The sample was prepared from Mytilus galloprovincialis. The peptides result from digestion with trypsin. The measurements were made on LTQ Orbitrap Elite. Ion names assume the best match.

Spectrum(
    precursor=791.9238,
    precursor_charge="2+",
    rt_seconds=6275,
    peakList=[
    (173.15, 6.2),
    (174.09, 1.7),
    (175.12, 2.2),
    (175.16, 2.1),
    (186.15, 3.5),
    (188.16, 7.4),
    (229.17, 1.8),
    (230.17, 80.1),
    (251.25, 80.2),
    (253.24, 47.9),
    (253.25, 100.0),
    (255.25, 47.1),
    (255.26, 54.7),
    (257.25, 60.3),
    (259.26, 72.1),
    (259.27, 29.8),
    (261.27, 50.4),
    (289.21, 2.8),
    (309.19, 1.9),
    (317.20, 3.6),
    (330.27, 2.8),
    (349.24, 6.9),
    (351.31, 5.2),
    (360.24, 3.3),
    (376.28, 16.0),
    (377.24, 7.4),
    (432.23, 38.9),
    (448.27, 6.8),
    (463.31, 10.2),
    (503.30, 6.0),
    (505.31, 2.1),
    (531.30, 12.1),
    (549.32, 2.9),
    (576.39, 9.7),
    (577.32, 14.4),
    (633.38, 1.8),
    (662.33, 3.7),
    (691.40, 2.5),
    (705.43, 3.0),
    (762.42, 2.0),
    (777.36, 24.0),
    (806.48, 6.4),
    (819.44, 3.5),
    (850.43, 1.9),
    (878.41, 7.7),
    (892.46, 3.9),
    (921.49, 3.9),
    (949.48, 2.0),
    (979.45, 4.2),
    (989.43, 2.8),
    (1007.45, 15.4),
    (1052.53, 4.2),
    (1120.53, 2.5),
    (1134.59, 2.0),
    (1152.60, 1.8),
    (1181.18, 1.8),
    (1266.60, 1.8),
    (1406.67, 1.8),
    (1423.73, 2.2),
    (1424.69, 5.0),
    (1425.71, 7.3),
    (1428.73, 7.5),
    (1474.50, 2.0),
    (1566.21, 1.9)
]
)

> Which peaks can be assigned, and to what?
376.28 y1 +K[TMT6plex] | 463.31 y2 +S | 576.39 y3 +L | 705.43 y4 +E | 806.48 y5 +T | 921.49 y6 +D | 317.20 b1 +[TMT6plex]-S | 432.23 b2 +D | 531.30 b3 +V | 662.33 b4 +M | 777.36 b5 +D | 878.41 b6 +T | 1007.45 b7 +E | 1120.53 b8 +L | 1134.59 y8-NH3 | 989.43 b7-H2O | 289.21 a1 | 503.30 a3 | 230.17 intact tag

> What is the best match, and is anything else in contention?
[TMT6plex]-SDVMDTELSK[TMT6plex]
Match confidence: very strong

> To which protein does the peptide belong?
PAN2-PAN3 deadenylation complex subunit PAN3 (PAN3, A0A8B6GEG2), residues 717 to 726.

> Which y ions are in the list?
y1, y2, y3, y4, y5 and y6.

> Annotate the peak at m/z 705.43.
Ion y4 is the peak at m/z 705.43: the last 4 residues (ELSK), charge 1+.